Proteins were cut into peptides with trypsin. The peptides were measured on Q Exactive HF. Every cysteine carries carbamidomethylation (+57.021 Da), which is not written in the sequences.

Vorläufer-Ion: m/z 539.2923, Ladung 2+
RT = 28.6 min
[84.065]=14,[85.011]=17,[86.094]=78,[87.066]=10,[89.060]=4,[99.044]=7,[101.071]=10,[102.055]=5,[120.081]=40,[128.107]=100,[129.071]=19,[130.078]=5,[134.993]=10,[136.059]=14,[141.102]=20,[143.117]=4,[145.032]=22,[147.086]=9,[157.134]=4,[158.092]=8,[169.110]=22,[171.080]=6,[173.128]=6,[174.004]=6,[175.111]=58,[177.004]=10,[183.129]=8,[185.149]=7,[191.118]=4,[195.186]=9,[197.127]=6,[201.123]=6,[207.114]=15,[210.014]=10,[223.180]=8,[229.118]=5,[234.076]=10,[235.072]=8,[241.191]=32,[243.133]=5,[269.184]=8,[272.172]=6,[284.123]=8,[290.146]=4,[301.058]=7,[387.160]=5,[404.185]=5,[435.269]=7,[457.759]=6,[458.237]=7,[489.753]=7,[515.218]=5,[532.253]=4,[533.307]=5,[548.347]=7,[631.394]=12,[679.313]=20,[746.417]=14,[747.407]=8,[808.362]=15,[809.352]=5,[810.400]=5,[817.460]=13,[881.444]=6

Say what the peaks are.
86.094 [Imm-L/I] | 120.081 [Imm-F] | 746.417 [y6-CH4SO] | 158.092 [y1-NH3] | 548.347 [y4] | 435.269 [y3] | 489.753 [y8^2+] | 197.127 [b2] | 881.444 [y7] | 810.400 [y6]

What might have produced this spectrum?
VPADM[Oxidation]IFLR
Match confidence: 99%

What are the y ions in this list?
y3, y4, y6, y7 and y8.

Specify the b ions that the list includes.
b2.